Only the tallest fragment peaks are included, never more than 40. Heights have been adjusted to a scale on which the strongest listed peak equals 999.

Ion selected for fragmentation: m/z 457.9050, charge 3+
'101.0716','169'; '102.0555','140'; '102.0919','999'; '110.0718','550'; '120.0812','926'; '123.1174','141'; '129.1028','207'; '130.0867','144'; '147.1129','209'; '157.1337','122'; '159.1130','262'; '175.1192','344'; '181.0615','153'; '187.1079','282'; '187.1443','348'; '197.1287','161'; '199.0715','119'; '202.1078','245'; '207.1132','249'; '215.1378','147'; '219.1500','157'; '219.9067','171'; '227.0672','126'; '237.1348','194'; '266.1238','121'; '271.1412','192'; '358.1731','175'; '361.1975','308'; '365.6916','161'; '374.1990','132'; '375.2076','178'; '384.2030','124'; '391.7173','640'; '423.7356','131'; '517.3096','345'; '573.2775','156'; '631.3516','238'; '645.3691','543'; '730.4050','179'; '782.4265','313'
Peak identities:
  175.1192 y1 +R
  517.3096 y5
  645.3691 y6 +Q
  782.4265 y7 +H
  391.7173 y7++
  227.0672 b2-H2O
  102.0555 a1
  384.2030 int FVH
  101.0716 immonium Q
  110.0718 immonium H
  120.0812 immonium F
Suggested sequence: EDVFVHQSAIAR
Estimated confidence: probable
Competing matches: none close
Mods: none
Calculated monoisotopic mass: 1370.6943 Da
Precursor error: -0.8 ppm
Share of listed intensity explained: 40%

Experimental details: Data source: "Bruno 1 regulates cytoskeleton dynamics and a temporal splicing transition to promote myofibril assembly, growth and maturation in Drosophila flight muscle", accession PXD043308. In terms of species, the sample is from Drosophila melanogaster. Dissected flight muscle (30 flies per sample) processed with iST kit (trypsin); peptides separated on 25 cm C18 nanoLC column, 100 min gradient; Q Exactive HF, data-dependent top-10 acquisition, label-free. Conditions of this sample: material: flight muscle. Proteolytic enzyme: trypsin. These are HCD spectra acquired on Q Exactive HF.